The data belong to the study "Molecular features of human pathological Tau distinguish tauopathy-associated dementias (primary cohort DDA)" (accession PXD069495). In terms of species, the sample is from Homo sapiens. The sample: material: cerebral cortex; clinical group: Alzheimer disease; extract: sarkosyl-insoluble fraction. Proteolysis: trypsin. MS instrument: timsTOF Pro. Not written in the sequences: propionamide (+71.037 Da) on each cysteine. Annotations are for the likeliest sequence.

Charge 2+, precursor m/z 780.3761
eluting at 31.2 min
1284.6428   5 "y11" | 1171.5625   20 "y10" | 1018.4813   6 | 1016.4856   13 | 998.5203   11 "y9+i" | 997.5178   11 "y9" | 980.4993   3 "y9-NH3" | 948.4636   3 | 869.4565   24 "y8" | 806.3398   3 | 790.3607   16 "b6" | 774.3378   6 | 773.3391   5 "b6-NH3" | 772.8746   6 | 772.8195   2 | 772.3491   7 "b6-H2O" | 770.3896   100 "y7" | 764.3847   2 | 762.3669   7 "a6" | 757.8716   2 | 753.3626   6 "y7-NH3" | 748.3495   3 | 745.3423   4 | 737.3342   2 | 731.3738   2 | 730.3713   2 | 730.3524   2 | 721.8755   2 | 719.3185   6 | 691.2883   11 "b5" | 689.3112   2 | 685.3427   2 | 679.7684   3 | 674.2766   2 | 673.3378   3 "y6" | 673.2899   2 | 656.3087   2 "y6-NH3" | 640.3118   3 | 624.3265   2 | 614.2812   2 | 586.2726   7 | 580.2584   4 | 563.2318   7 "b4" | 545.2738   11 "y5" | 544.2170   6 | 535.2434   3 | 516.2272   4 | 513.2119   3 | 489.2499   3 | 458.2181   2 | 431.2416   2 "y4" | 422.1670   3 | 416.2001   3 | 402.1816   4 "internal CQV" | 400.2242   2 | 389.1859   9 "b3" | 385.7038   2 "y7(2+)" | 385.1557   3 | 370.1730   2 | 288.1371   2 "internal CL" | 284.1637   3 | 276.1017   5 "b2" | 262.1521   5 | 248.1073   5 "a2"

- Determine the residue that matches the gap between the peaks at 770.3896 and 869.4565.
  A gap of 99.0669 fits valine (V), residue mass 99.0684.

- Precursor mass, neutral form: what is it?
  The value is 1558.738 Da, the product of (m/z − 1.00728) and 2.

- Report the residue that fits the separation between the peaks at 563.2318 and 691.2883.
  Difference 128.0565, in line with glutamine (Q) (residue mass 128.0586).

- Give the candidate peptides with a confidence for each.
  TCLCQVPQNAANR
Confidence in the match: 99%

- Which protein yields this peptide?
  Alanine--tRNA ligase, cytoplasmic (AARS1, P49588), residues 900 to 912.

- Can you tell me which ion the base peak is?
  You are looking at y7 at m/z 770.3896, which corresponds to the last 7 residues (PQNAANR), charge 1+.

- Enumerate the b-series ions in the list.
  b2, b3, b4, b5 and b6.